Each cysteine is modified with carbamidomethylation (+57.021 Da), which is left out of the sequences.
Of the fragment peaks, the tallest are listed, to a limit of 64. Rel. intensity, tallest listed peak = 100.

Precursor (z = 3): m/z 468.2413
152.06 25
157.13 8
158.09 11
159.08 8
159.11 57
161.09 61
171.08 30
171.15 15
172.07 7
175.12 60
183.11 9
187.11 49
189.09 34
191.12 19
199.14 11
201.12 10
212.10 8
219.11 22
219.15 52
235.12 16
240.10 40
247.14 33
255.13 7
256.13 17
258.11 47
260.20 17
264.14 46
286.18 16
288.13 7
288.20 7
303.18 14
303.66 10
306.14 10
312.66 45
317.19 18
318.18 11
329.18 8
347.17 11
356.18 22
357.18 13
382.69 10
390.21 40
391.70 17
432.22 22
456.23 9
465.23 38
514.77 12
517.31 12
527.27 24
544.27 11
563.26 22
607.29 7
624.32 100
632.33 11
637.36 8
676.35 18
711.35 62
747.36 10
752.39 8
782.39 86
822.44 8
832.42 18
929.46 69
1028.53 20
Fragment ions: 175.12 [y(1) +R], 303.18 [y(3) +GA], 390.21 [y(4) +S], 527.27 [y(5) +H], 264.14 [y(5)^2], 624.32 [y(6) +P], 312.66 [y(6)^2], 711.35 [y(7) +S], 356.18 [y(7)^2], 782.39 [y(8) +A], 391.70 [y(8)^2], 929.46 [y(9) +F], 465.23 [y(9)^2], 1028.53 [y(10) +V], 514.77 [y(10)^2], 189.09 [b(2) +TS], 158.09 [y(1)-NH3], 255.13 [y(5)-H2O^2], 607.29 [y(6)-NH3], 303.66 [y(6)-H2O^2], 347.17 [y(7)-H2O^2], 382.69 [y(8)-H2O^2], 456.23 [y(9)-H2O^2], 171.08 [b(2)-H2O], 258.11 [b(3)-H2O], 357.18 [b(4)-H2O], 161.09 [a(2)], 159.08 [AS internal], 159.11 [SV-CO internal], 171.15 [VV-CO internal], 187.11 [SV internal], 191.12 [FA-CO internal], 199.14 [VV internal], 219.11 [FA internal], 219.15 [VF-CO internal], 235.12 [PH internal], 247.14 [VF internal], 256.13 [ASP internal], 286.18 [SVV internal], 288.13 [FAS-H2O internal], 306.14 [FAS internal], 318.18 [VFA internal]
Best hit: TSSVVFASPHSGAR
How sure: 0.99
Alternative assignments: none found
PTMs: none
Elemental formula: C60H95N19O20
Precursor mass error: +1.4 ppm
Share of listed intensity explained: 80%
Backbone bonds with an ion: 10 of 13
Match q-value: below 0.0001
Organism: Ruegeria pomeroyi
Observed mass: 1401.702 Da

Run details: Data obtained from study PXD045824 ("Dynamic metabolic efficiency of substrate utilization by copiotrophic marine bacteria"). Organisms in this study: Alteromonas macleodii and Ruegeria pomeroyi DSS-3. Conditions of this sample: strain: DSS-3; material: cells; medium: glucose + acetate. Proteins were cut into peptides with trypsin. Data acquired on Orbitrap Fusion.